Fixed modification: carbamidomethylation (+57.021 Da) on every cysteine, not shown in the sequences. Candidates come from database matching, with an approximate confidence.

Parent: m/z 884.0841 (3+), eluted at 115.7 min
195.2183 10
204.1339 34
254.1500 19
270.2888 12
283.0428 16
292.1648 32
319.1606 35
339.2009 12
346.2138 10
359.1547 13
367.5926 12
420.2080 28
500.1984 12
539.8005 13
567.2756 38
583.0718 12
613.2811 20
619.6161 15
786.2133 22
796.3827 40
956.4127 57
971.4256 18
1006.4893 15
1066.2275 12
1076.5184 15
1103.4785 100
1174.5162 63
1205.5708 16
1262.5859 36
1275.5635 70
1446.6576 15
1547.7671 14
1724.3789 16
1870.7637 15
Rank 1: YKPESN(+0.98)AITAEGITAFCTQFTDGK [85%] or none of these [15%]
Modifications: deamidation on N6
Mass error: +1.4 ppm
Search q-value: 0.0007
Protein match: Protein disulfide-isomerase (P4HB, A0A671TNP4)
Protein's organism: Sparus aurata
Order not shown by the fragments: Y1-K2, P3-A10, T18-Q19, G23-K24
Labelled peaks: y_9 1103.48; y_11 1275.56; y_10 1174.52; y_8 956.41; y_7 796.38; y_5 567.28; b_12 1262.59; y_3 319.16; y_2 204.13; b_2 292.16; y_4 420.21; int PESN(+0.98)AI 613.28; b_11 1205.57; b_10 1076.52; b_15 1547.77; int TAEG 359.15; int PESN(+0.98)A 500.20

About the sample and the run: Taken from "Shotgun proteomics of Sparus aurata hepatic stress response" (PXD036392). Sample origin: Sparus aurata. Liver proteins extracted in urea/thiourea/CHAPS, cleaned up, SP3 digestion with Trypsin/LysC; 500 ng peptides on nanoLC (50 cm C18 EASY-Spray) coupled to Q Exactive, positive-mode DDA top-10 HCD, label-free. Recorded for this sample: material: liver; trial: net handling; time: 45 days. The proteins were cleaved with trypsin. Spectrometer: Q Exactive.